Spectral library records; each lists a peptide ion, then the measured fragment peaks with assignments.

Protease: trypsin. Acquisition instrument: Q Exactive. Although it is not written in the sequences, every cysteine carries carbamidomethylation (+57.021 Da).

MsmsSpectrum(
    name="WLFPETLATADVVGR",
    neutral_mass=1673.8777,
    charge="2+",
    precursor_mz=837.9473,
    peak_list={159.0909: (4, "imm. W"), 175.1177: (9, "y1+"), 213.1586: 2, 227.1006: (8, "PE internal"), 255.1478: 13, 272.1737: (57, "a2+"), 300.1686: (62, "b2+"), 328.1473: (4, "PET internal"), 430.2754: (8, "y4+"), 447.2366: (5, "b3+"), 486.2906: 8, 614.8268: (16, "y12++"), 688.3583: (13, "y13++"), 717.3851: (15, "y7+"), 788.4207: (26, "y8+"), 901.5008: (12, "y9+"), 1002.5523: (17, "y10+"), 1131.5996: (5, "y11+"), 1228.6469: (100, "y12+"), 1375.7140: (22, "y13+")}
)
How sure: almost certain

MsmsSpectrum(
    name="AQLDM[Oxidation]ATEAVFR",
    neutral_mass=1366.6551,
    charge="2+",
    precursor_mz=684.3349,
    peak_list={174.1591: 8, 175.1181: (18, "y1+"), 183.0755: (32, "b2-NH3+"), 200.1017: (98, "b2+"), 219.1475: 9, 313.1839: (3, "b3+"), 322.1858: (15, "y2+"), 492.2894: (12, "y4+"), 533.3036: 33, 604.3403: 100, 621.3314: (9, "y5+"), 667.3092: 3, 722.3792: (31, "y6+"), 793.4154: (36, "y7+"), 876.4531: (19, "y8-CH4SO+"), 940.4468: (9, "y8+"), 991.4763: (32, "y9-CH4SO+"), 1055.4774: (45, "y9+"), 1104.5653: (32, "y10-CH4SO+"), 1122.4956: 7, 1168.5597: (30, "y10+")}
)
How sure: almost certain